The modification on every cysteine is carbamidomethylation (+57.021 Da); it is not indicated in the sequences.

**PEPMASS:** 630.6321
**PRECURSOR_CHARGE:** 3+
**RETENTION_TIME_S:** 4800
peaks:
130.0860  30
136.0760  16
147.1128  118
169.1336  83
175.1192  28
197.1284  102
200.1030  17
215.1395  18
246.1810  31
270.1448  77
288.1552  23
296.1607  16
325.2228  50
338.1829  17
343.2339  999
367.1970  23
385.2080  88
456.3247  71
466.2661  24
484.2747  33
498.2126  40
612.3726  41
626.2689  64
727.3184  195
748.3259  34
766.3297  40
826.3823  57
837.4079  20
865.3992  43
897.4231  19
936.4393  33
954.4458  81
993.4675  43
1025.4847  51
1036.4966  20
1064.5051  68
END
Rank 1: EYRDTTVAGAVTQCYR 99%
Modifications: only the fixed ones
Theoretical neutral mass: 1888.8738 Da
Mass error: +0.4 ppm
Cleavages seen: 10 of 15
Species: Caenorhabditis elegans
Neutral mass: 1888.874 Da
Annotated peaks:
  175.1192 y1
  338.1829 y2
  498.2126 y3
  626.2689 y4
  727.3184 y5
  826.3823 y6
  897.4231 y7
  954.4458 y8
  1025.4847 y9
  766.3297 b6
  865.3992 b7
  936.4393 b8
  993.4675 b9
  1064.5051 b10
  748.3259 b6-H2O
  837.4079 a7
  200.1030 int AGA
  136.0760 imm. Y

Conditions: Sample organism: Caenorhabditis elegans. Sample details: material: whole animals, neuronal proteins labelled by TurboID; genotype: pkc-1(nj3) loss of function; pan-neuronal TurboID; time: young adult; extract: streptavidin-enriched proteins, total peptides. For digestion, trypsin was used. These are HCD spectra acquired on Q Exactive HF.